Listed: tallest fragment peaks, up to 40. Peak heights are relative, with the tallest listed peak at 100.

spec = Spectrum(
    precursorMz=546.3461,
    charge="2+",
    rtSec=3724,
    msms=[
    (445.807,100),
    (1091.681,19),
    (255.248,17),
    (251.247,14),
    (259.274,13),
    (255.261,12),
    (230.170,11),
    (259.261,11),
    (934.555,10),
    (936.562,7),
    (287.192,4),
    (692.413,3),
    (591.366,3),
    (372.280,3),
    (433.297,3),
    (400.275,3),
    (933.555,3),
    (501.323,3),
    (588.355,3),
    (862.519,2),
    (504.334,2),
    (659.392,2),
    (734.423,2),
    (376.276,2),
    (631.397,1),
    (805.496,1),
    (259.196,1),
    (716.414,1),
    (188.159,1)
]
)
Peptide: [+229.1629]-GLTSAGK[+229.1629], probability 90%
Chemical formula: C42[13C]8H88N10[15N]2O14; Mass error: +2.2 ppm; Intensity explained: 26%; Cleavages seen: 6 of 6; From protein: Ribosomal protein L15 (A0A3Q2CWI5); Location: 163-169; Taxon: Cyprinodon variegatus; Order taken from the database: none
Ion assignments: y(1)+ at 376.276, y(2)+ at 433.297, y(3)+ at 504.334, y(4)+ at 591.366, y(5)+ at 692.413, y(6)+ at 805.496, b(1)+ at 287.192, b(2)+ at 400.275, b(3)+ at 501.323, b(4)+ at 588.355, b(5)+ at 659.392, b(6)+ at 716.414, a(1)+ at 259.196, a(2)+ at 372.280, a(5)+ at 631.397, prec+ at 1091.681, tag ion at 230.170

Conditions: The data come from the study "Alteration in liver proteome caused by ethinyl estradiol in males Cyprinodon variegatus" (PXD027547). Taxonomy: Cyprinodon variegatus. Sample details: run type: fraction series; material: liver; sex: male; TMT mix: 5 ethinyl estradiol 100 ng/L pools and 5 solvent control (DMSO) pools; time: 7 days exposure. The enzyme used for digestion was trypsin. Run on LTQ Orbitrap Elite.